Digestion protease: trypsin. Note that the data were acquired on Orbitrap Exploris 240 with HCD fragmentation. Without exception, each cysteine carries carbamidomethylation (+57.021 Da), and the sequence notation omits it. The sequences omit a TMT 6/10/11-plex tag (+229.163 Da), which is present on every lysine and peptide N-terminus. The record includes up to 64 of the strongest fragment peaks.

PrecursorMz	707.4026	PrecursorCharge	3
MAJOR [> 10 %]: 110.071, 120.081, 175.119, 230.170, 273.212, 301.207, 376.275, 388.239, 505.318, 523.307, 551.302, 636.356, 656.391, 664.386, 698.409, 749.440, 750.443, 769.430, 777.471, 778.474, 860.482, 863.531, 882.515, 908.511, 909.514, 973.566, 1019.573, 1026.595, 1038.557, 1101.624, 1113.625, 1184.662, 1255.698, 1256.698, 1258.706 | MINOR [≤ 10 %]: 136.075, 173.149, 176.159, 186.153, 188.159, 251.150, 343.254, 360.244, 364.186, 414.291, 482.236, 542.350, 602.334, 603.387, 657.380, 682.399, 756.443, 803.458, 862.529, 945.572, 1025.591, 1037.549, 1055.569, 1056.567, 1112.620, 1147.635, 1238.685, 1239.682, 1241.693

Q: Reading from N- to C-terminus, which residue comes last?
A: R, arginine.

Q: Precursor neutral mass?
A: Result 2119.186 Da; calc: (m/z − 1.00728) × 3.

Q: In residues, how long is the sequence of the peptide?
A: Its length is 17 residues.

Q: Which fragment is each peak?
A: 175.119 y1; 682.399 y6; 769.430 y7; 882.515 y8; 1019.573 y9; 1147.635 y10; 343.254 b1; 414.291 b2; 542.350 b3; 656.391 b4; 803.458 b5; 860.482 b6; 973.566 b7; 1101.624 b8; 1238.685 b9; 664.386 y6-H2O; 945.572 a7; 110.071 imm. H; 120.081 imm. F; 230.170 tag ion; 1239.682 b9 isotope

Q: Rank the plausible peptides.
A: IAQNFGLQHLSSGHLLR
ID confidence: near certain, 99%

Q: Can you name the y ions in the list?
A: y1, y6, y7, y8, y9 and y10.

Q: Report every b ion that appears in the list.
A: b1, b2, b3, b4, b5, b6, b7, b8 and b9.